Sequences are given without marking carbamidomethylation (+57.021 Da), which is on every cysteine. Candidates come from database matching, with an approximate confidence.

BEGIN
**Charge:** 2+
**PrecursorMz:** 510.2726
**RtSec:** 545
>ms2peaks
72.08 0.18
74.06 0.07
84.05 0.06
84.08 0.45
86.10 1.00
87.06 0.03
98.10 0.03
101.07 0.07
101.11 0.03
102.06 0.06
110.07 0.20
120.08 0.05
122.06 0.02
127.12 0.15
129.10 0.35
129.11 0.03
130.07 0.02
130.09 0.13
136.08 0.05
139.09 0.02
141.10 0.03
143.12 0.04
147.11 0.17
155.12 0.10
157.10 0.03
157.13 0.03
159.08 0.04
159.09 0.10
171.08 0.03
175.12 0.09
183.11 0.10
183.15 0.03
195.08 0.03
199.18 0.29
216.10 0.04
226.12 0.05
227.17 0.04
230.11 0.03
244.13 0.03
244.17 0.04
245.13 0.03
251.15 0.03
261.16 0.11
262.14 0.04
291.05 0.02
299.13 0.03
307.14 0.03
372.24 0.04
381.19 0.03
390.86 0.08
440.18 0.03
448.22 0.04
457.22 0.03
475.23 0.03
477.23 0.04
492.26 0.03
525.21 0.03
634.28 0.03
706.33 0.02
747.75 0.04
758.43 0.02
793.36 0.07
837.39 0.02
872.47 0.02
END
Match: ILSTQSENK, 0.98
Modifications: none
Chemical formula: C42H74N12O17
Calculated monoisotopic mass: 1018.5295 Da
Share of listed intensity explained: 58%
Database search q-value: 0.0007
Protein match: Intermembrane lipid transfer protein VPS13 (VPS13, Q07878)
Protein positions: 125-133
Organism: Saccharomyces cerevisiae
Residues the ladder does not order: T4-Q5, S6-E7
Ions assigned: [(74.06, "T immonium"), (84.05, "E-H2O immonium"), (84.08, "K-NH3 immonium"), (86.10, "L/I immonium"), (87.06, "N immonium"), (101.07, "Q immonium"), (101.11, "K immonium"), (102.06, "E immonium"), (129.10, "y1-H2O"), (130.09, "y1-NH3"), (147.11, "y1"), (199.18, "a2"), (227.17, "b2"), (230.11, "y4-H2O++"), (244.13, "y2-NH3"), (261.16, "y2"), (477.23, "y4"), (706.33, "y6"), (793.36, "y7")]

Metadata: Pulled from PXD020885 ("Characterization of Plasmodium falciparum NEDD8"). Sample: Saccharomyces cerevisiae. Sample details: strain: BY4741; material: anti-HA immunoprecipitate of cell lysate; genotype: rub1 deletion expressing HA-tagged P. falciparum NEDD8; treatment: anti-HA immunoprecipitation; medium: YPD; extract: in-gel tryptic digest. Digestion: trypsin. MS/MS on Q Exactive HF, fragmentation by HCD.